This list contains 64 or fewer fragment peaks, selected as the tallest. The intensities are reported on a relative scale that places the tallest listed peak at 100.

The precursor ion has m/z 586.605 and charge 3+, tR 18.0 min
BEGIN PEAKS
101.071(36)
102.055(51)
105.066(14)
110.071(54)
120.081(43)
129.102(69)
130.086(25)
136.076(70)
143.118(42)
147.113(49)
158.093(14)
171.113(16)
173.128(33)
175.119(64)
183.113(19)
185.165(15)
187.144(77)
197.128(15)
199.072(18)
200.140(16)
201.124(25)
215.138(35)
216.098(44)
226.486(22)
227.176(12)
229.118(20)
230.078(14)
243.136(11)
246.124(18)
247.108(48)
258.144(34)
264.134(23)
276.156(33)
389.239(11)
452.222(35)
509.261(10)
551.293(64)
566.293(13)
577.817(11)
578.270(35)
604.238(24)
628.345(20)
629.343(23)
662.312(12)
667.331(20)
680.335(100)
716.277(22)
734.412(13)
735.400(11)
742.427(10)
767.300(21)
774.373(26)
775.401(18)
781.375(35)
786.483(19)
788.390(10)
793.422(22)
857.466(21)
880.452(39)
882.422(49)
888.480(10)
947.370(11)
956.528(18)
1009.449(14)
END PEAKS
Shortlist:
1) TLGEM(+15.99)NSESLEVNYR 99%
Molecular formula: C72H116N20O29S; Theoretical neutral mass: 1756.7938 Da; Bond coverage: 7 of 14; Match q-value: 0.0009; Protein: DNA replication licensing factor MCM2 (MCM2, P29469); Location: 233-247; Species: Saccharomyces cerevisiae; Neutral mass: 1756.793 Da; Stretches of unproven order: T1-L2, G3-E8, N13-Y14
Explained peaks: 175.119 y1, 452.222 y3, 551.293 y4, 680.335 y5, 793.422 y6, 880.452 y7, 215.138 b2, 158.093 y1-NH3, 775.401 y6-H2O, 197.128 b2-H2O, 947.370 b9-H2O, 187.144 a2, 102.055 E immonium, 136.076 Y immonium

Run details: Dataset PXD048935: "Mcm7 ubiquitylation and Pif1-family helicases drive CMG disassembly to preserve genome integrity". Origin (species): Saccharomyces cerevisiae. Recorded for this sample: strain: W303 background; material: cell extract immunoprecipitate; time: mid S-phase; extract: IgG immunoprecipitation, gel lane cut into 40 slices. Proteins were proteolysed with trypsin. Mass spectrometer: Orbitrap Exploris 480.